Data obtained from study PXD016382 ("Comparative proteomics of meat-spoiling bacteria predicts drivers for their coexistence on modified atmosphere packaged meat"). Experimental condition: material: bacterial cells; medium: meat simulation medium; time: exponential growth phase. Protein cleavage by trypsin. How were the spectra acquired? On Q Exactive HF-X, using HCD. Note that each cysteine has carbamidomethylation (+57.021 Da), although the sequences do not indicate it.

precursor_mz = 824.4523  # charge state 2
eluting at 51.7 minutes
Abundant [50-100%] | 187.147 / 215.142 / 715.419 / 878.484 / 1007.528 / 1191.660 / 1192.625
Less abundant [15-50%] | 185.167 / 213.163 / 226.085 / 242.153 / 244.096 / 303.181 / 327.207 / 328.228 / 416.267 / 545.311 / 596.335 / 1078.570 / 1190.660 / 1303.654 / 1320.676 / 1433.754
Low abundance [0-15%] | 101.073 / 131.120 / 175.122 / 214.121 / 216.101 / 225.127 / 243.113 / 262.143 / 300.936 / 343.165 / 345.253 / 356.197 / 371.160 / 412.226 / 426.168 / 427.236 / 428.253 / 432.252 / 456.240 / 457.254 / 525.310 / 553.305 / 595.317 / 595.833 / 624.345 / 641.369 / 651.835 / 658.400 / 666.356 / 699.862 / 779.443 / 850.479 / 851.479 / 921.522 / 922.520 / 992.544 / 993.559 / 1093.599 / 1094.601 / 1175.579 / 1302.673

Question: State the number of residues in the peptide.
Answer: Length: 14 residues.

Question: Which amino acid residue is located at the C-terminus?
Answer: Arginine [R].

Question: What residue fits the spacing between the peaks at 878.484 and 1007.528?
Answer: Here the gap is 129.044, a match for glutamate (E) with its residue mass of 129.043.

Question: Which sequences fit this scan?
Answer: {"TILQNAEYGLEIQR": "99%"}

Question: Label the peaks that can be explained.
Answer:
- 187.15: a2
- 215.14: b2
- 878.48: y7
- 1007.53: y8
- 715.42: y6
- 1078.57: y9
- 1320.68: y11
- 242.15: int(LQ)
- 1433.75: y12
- 545.31: y4
- 416.27: y3
- 303.18: y2
- 328.23: b3
- 1303.65: y11-NH3
- 651.84: y11-H2O^2+
- 175.12: y1
- 658.40: y5
- 553.31: b5-NH3
- 356.20: int(LQN)
- 101.07: immonium Q
- 1175.58: y10-NH3
- 243.11: int(QN)
- 1302.67: y11-H2O
- 427.24: int(LQNA)
- 624.35: b6-NH3
- 641.37: b6
Probably mixed in: IVNEPTAAALAYGLDK (2+), giving b2 213.16, y2 262.14, b3 327.21, y4 432.25, y5 595.32, y6 666.36, y7 779.44, y8 850.48, y9 921.52, y11 1093.60, y12 1190.66